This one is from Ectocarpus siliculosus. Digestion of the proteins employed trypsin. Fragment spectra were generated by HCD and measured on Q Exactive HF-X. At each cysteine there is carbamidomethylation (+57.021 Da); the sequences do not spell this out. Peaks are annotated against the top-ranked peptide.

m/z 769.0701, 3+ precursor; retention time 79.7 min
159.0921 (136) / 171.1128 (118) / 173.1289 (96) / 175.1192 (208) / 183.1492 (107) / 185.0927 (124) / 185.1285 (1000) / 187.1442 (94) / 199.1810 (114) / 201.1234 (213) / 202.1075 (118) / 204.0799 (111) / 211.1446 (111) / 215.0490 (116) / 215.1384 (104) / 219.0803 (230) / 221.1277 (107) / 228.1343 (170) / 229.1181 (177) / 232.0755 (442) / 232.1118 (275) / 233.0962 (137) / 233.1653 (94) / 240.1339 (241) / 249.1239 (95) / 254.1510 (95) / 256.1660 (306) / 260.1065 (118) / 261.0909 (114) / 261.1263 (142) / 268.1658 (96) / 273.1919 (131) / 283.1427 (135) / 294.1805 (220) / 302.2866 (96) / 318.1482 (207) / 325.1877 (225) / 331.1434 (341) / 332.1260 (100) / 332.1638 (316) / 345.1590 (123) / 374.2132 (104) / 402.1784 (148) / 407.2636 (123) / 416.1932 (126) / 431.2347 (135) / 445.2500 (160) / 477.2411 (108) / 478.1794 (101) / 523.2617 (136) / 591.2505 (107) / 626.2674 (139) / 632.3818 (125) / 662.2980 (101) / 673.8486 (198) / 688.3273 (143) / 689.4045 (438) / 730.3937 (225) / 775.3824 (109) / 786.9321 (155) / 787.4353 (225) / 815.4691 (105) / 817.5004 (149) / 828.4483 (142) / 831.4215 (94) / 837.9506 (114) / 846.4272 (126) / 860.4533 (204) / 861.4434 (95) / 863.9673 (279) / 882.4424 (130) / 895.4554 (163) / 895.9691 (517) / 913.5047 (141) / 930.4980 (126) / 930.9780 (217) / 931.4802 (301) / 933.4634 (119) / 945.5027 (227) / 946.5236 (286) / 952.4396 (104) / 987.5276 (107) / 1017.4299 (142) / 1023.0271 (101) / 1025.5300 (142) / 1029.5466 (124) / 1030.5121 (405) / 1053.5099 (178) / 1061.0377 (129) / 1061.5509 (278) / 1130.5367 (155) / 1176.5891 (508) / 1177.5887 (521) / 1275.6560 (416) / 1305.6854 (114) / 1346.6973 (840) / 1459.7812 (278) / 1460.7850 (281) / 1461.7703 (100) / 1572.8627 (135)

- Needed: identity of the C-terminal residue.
  Lysine, symbol K.

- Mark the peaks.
  294.1805: y2; 407.2636: y3; 268.1658: y4++; 632.3818: y5; 689.4045: y6; 817.5004: y7; 946.5236: y8; 1061.5509: y9; 1176.5891: y10; 1275.6560: y11; 1346.6973: y12; 673.8486: y12++; 1459.7812: y13; 730.3937: y13++; 1572.8627: y14; 786.9321: y14++; 860.4533: y15++; 895.9691: y16++; 945.5027: y17++; 1025.5300: y18++; 1061.0377: y19++; 185.1285: b2; 256.1660: b3; 416.1932: b4; 846.4272: b8; 828.4483: y15-CH4SO++; 863.9673: y16-CH4SO++; 913.5047: y17-CH4SO++; 283.1427: int GPQ; 318.1482: int VAM[+15.9949]; 331.1434: int ACV; 332.1638: int AM[+15.9949]L; 345.1590: int LAC; 374.2132: int M[+15.9949]LI; 402.1784: int ACVA; 431.2347: int VAM[+15.9949]L; 445.2500: int AM[+15.9949]LI; 478.1794: int CVAM[+15.9949]; 787.4353: y14++ isotope; 1177.5887: y10 isotope; 1460.7850: y13 isotope

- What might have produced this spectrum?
  ALACVAM[+15.9949]LIAVDDEKGPQLFK
Confidence: confident

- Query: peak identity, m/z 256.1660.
  Identity of m/z 256.1660: b3 - the first 3 residues (ALA), charge 1+.